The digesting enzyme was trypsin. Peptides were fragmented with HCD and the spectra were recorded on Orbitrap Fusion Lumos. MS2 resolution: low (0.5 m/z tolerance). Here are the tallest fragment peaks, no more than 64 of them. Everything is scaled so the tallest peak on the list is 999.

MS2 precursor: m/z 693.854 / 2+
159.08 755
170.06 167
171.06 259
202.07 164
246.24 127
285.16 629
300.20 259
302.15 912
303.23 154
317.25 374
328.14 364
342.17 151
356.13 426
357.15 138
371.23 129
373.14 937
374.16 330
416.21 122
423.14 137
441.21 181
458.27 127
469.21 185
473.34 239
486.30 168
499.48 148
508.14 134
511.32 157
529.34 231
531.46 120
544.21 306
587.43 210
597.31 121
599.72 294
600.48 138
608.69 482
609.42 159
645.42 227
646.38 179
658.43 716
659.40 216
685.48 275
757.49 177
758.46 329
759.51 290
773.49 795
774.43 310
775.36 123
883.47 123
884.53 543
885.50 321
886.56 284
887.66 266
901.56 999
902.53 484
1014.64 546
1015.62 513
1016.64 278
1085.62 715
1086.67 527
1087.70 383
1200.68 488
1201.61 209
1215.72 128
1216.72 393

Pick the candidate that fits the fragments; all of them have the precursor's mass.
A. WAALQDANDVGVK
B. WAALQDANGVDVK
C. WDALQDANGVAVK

Option C. How many b and y ions match? 7 for A, 6 for B and 16 for C.

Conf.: 0.99
Fragment assignments:
- y2, 246.24
- y3, 317.25
- y4, 416.21
- y5, 473.34
- y6, 587.43
- y7, 658.43
- y8, 773.49
- y9, 901.56
- y10, 1014.64
- y11, 1085.62
- y12, 1200.68
- b2, 302.15
- b3, 373.14
- b4, 486.30
- y3-NH3, 300.20
- y9-H2O, 883.47
- b5-NH3, 597.31
- a4, 458.27
- b3 isotope, 374.16
- y7 isotope, 659.40
- y8 isotope, 774.43
- y9 isotope, 902.53
- y11 isotope, 1086.67
- y12 isotope, 1201.61